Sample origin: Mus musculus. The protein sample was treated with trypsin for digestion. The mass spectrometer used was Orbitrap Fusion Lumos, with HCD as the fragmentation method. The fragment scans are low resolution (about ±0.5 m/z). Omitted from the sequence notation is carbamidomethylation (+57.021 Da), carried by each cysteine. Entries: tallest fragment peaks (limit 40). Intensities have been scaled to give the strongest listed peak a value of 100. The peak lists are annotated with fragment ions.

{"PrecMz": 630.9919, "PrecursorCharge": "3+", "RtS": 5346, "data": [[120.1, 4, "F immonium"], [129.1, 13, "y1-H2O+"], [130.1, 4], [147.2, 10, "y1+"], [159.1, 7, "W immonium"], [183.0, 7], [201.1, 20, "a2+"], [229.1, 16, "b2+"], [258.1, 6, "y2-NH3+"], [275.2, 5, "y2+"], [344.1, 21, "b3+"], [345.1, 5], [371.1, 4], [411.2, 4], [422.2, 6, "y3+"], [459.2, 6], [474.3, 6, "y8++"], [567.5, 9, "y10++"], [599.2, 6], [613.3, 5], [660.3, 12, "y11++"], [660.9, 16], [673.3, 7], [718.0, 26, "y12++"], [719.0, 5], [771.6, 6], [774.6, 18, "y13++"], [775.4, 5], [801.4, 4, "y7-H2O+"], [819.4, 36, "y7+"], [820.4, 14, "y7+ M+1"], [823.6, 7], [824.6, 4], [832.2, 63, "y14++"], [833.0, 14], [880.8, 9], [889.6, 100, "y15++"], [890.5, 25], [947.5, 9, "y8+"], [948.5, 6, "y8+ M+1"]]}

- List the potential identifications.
  * IDDIDWSVKPTQAFQK 99%

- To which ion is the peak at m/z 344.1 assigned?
  m/z 344.1 corresponds to b3+, i.e. the first 3 residues (IDD), charge 1+.

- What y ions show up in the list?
  y1, y2, y3, y7, y8, y10, y11, y12, y13, y14 and y15.

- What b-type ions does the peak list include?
  b2 and b3.